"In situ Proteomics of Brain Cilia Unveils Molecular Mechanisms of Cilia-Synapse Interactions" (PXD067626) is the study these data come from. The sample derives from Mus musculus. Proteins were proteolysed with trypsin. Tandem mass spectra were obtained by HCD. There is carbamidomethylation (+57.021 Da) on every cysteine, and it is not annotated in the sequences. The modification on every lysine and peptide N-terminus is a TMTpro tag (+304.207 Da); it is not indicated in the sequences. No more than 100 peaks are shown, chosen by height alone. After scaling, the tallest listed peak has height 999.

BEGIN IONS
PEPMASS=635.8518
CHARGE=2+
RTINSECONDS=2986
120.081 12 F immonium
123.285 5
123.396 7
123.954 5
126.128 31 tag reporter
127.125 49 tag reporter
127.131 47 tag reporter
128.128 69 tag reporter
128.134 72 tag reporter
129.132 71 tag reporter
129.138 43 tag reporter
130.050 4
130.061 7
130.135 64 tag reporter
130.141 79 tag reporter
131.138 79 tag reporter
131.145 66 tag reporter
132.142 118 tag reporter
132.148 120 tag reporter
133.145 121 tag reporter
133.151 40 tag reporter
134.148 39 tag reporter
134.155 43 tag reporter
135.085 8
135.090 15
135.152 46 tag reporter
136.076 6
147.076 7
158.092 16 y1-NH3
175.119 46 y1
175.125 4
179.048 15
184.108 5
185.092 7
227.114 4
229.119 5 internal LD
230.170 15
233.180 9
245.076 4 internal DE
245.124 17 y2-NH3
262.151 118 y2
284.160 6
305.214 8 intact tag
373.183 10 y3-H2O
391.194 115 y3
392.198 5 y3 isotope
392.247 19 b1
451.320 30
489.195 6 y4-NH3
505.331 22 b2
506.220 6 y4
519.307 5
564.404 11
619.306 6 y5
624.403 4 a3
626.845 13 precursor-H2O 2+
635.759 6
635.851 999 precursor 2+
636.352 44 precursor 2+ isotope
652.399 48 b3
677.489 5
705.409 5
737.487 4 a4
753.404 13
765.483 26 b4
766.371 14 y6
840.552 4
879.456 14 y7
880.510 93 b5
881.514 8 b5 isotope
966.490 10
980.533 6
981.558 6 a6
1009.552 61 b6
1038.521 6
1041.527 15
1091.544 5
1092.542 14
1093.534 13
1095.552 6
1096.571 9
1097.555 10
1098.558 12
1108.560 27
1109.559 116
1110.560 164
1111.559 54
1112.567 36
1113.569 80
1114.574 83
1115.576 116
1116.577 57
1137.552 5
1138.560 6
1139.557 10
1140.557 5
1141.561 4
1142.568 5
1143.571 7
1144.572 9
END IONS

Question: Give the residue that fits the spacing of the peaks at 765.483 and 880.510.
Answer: Measured gap 115.027 versus residue mass 115.027: a match to aspartate (D).

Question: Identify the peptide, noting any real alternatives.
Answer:
1) SLFLDESR	almost certain, 99%

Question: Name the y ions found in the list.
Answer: y1, y2, y3, y4, y5, y6 and y7.